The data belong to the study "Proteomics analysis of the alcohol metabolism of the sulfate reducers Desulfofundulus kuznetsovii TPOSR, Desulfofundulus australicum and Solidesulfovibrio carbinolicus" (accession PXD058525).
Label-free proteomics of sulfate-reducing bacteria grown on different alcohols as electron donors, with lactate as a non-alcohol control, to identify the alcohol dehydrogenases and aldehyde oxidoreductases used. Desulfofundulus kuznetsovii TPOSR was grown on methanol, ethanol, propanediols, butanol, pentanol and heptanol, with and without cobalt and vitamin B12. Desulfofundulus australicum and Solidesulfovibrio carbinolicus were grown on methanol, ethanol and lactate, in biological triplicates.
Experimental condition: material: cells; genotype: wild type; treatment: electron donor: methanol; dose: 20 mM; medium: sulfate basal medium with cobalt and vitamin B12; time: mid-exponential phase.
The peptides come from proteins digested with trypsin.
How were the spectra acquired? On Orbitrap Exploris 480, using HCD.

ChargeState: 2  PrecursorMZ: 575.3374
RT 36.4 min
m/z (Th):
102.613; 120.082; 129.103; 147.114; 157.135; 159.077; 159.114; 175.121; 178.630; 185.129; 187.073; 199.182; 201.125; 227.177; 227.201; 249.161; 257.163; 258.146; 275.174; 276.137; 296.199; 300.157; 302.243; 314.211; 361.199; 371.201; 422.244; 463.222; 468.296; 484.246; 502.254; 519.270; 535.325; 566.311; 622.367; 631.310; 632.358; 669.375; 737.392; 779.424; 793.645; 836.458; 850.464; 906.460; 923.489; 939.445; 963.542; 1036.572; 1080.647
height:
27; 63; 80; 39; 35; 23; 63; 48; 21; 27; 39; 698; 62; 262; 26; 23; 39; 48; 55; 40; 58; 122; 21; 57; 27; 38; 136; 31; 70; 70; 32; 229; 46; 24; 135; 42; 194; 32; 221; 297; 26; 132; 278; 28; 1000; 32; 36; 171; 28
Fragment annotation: Imm-F 120.082 | y1-H2O 129.103 | y1 147.114 | a2 199.182 | internal LS 201.125 | b2 227.177 | y2-H2O 257.163 | y2-NH3 258.146 | y2 275.174 | internal FQ 276.137 | b3-H2O 296.199 | b3 314.211 | y3 422.244 | internal DSLF 463.222 | y4 535.325 | y5 622.367 | y6 737.392 | y7 836.458 | y8-NH3 906.460 | y8 923.489 | y9 1036.572
Peptide: ILSVDSLFQK (fairly high)
Molecular formula: C53H88N12O16; Mass error: +14.0 ppm; Bond coverage: 9 of 9; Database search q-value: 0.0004; Protein match: Chemotaxis protein CheW (C3Y92_05200, A0A4P6HL87); Order not shown by the fragments: none
Looks chimeric with: ADIAFIGTWR (2+, m/z 575.31): y1 175.121 | b2 187.073 | b3 300.157 | y2 361.199 | y4 519.270 | y5 632.358 | y6 779.424 | y7 850.464 | y8 963.542